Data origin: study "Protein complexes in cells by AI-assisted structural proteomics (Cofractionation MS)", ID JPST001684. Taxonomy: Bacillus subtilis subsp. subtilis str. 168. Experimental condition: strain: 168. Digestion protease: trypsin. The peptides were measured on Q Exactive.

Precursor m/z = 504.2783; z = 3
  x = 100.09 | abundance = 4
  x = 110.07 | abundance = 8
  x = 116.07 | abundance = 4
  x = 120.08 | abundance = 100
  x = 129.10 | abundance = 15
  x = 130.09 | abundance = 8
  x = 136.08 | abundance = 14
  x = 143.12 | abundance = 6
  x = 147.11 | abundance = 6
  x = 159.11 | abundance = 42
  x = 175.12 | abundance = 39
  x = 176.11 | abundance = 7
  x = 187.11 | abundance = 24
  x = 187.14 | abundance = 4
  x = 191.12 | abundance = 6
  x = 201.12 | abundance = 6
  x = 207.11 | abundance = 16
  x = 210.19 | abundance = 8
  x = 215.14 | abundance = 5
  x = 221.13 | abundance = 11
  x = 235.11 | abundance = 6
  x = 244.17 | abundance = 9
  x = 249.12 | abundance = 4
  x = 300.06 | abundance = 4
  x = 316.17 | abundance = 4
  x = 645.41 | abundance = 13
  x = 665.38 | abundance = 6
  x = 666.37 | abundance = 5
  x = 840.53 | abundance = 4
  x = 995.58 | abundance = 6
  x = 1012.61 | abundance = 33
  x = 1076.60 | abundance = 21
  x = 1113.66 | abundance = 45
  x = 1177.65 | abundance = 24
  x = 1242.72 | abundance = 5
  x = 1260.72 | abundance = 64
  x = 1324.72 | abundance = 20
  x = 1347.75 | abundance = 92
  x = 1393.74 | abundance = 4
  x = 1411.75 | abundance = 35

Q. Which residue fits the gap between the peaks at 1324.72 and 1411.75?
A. Subtraction gives 87.03, which matches the residue mass of serine (S) (87.03).

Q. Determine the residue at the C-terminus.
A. Arginine, R.

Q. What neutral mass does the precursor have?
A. 1509.813 Da. Working: subtract the proton mass 1.00728 from the m/z, then multiply by 3.

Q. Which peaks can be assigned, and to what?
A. y1 = 175.12, y5 = 645.41, y9 = 1076.60, y10 = 1177.65, y11 = 1324.72, y12 = 1411.75, b2 = 187.11, y9-CH4SO = 1012.61, y10-CH4SO = 1113.66, y11-CH4SO = 1260.72, y12-CH4SO = 1347.75, y12-H2O = 1393.74, b3-H2O = 316.17, a2 = 159.11, int(SF-CO) = 207.11, int(FT-CO) = 221.13, int(SF) = 235.11, int(FT) = 249.12, imm(F) = 120.08

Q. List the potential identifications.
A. VSFTGAM(ox)RPFLIR
ID confidence: almost certain, 99%
Other contenders: none in contention

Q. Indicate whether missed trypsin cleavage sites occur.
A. No missed cleavages.

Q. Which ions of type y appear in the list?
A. y1, y5, y9, y10, y11 and y12.

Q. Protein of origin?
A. Beta sliding clamp (dnaN, P05649), residues 349 to 361.

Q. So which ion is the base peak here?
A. Assignment for m/z 120.08: imm(F), i.e. the immonium ion of phenylalanine.